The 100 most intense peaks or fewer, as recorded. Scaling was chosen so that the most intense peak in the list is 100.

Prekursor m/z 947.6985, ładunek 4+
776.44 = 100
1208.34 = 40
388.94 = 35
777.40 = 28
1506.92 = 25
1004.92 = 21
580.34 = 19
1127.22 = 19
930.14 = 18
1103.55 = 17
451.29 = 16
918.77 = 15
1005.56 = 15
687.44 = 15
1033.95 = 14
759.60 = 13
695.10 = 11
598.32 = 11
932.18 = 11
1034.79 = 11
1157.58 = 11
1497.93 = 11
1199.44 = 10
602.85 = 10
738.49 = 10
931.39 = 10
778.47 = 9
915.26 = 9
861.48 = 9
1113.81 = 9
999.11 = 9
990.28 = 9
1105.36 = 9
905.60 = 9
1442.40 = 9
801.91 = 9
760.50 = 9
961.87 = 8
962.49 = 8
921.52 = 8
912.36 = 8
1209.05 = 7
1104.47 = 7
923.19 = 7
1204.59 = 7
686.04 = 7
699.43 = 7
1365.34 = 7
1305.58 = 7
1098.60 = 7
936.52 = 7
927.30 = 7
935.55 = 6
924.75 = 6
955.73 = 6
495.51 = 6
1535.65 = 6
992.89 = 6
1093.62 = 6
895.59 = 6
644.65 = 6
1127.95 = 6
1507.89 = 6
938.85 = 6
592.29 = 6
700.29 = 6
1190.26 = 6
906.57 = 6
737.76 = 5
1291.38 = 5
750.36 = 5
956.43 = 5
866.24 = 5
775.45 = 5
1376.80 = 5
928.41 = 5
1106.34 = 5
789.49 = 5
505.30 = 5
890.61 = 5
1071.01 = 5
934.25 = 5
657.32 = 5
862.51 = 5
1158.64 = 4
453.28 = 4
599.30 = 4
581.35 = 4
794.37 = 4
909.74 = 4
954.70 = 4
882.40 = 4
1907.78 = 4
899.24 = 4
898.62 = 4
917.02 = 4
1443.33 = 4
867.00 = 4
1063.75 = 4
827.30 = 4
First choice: (tmtpro)-AESPDEGITTTEGEGEC(mmts)EQTPEELEPVEK(tmtpro)
Confidence: 0.99
Lower-ranked matches: n/a
Calculated monoisotopic mass: 3786.7473 Da
Intensity explained: 50%
Bonds covered: 18 of 28
Protein: Microtubule-associated protein 1B (MAP1B, P46821)
Observed mass: 3786.765 Da
Residues whose order the peaks leave open: A1-E2, P4-G7, T11-E12, C17-E18, P21-L24, P26-V27
Peaks accounted for: 451.29 (y1), 580.34 (y2), 776.44 (y4), 388.94 (y4++), 905.60 (y5), 453.28 (y5++), 687.44 (y9++), 801.91 (y11++), 1005.56 (y14++), 1033.95 (y15++), 1098.60 (y16++), 1127.22 (y17++), 505.30 (b2), 592.29 (b3), 990.28 (b7), 1103.55 (b8), 1204.59 (b9), 602.85 (b9++), 1305.58 (b10), 1535.65 (b12), 861.48 (b14++), 1907.78 (b16), 1093.62 (b18++), 1157.58 (b19++), 1208.34 (b20++), 1442.40 (b24++), 1506.92 (b25++), 962.49 (a7), 581.35 (y2 iso1), 777.40 (y4 iso1), 906.57 (y5 iso1), 1104.47 (b8 iso1)

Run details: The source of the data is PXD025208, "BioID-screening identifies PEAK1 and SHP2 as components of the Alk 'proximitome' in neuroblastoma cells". Taxon: Homo sapiens. Conditions of this sample: strain: neuroblastoma cell line expressing inducible ALK-BirA*; material: cells; extract: streptavidin pull-down of biotinylated proteins. The proteins underwent trypsin digestion. Precursors were fragmented using CID; instrument: Orbitrap Fusion Lumos. Fragment tolerance: 0.5 m/z.